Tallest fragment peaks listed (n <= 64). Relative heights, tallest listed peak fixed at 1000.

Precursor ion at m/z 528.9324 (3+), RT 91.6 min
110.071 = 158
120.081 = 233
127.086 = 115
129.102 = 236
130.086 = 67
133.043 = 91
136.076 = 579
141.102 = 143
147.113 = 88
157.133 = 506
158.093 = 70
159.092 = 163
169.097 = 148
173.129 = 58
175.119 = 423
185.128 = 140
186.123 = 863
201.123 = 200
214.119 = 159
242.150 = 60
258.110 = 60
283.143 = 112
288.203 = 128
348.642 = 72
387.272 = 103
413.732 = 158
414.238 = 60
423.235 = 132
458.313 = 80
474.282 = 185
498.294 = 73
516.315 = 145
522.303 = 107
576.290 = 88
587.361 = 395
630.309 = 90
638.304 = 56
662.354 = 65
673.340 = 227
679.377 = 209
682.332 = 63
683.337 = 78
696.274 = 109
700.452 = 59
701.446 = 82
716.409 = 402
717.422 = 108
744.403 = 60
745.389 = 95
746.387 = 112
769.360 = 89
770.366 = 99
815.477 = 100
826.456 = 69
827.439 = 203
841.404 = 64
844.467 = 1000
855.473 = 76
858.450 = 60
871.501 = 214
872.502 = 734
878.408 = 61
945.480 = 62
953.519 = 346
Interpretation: C[Carbamidomethyl]TYRDPLYEIVR
Confidence: firm
Next best: none close
Elemental formula: C70H109N19O21S | Cleavages seen: 6 of 11 | Protein match: Activity-dependent neuroprotector homeobox protein (Adnp, Q9Z103) | Protein's organism: Mus musculus | Precursor neutral mass: 1583.775 Da | Order not shown by the fragments: C1-T2, Y3-D5, P6-L7, I10-V11
What each peak is: a1+ (133.043); immonium Y (136.076); y1-NH3+ (158.093); y1+ (175.119); b5++ (348.642); y3+ (387.272); y4+ (516.315); y10++ (662.354); y5+ (679.377); b5+ (696.274); y7-H2O+ (871.501)

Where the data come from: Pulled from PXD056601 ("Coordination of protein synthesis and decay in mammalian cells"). The sample under study is from Mus musculus. Cleaved with trypsin. Mass spectrometer Orbitrap Exploris 480, fragmentation HCD.